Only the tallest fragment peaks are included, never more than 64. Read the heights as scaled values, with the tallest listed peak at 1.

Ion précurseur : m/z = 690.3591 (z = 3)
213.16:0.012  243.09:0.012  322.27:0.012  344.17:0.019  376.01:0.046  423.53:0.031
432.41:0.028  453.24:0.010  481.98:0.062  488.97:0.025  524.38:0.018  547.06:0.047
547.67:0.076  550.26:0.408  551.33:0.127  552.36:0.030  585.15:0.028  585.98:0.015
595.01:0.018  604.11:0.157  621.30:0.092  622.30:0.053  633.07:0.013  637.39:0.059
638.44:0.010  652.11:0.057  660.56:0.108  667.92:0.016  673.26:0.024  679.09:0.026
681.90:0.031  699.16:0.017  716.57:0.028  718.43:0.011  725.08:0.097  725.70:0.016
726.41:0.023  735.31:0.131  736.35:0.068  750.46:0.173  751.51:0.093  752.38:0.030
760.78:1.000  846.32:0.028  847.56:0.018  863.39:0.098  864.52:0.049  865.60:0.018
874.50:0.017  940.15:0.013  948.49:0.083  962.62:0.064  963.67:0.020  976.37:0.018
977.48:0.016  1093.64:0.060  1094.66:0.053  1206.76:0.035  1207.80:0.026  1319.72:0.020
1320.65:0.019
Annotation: 432.41 (y7^2+), 488.97 (y8^2+), 550.26 (y4), 551.33 (y4 13C), 604.11 (b8^2+), 621.30 (y5), 637.39 (b3), 638.44 (b3 13C), 660.56 (y11^2+), 725.08 (b10^2+), 735.31 (y6), 736.35 (y6 13C), 750.46 (b4), 751.51 (b4 13C), 760.78 (b11^2+), 863.39 (y7), 864.52 (y7 13C), 962.62 (b6), 963.67 (b6 13C), 1093.64 (b7), 1094.66 (b7 13C), 1206.76 (b8), 1207.80 (b8 13C), 1319.72 (y11), 1320.65 (y11 13C)
Best candidate: (+229.16)-FM(+15.99)ILPDMLQNAPMFR (99%)
Calculated monoisotopic mass: 2068.0511 Da
Bonds covered: 8 of 14
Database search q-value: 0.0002
Protein match: Small nuclear ribonucleoprotein Sm D3 (PAPYR_3121, A0ABQ8UPX6)
Residues: 70-84
Taxon: Paratrimastix pyriformis

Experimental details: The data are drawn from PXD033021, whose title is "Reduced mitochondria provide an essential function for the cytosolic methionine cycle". Source species: Paratrimastix pyriformis. Sample conditions: material: cells; tmt channels: differential centrifugation subcellular fractions (LOPIT). Cleaved with trypsin. For these measurements the instrument was Orbitrap Fusion and fragmentation was done by CID. Fragment m/z values are accurate only to about 0.5.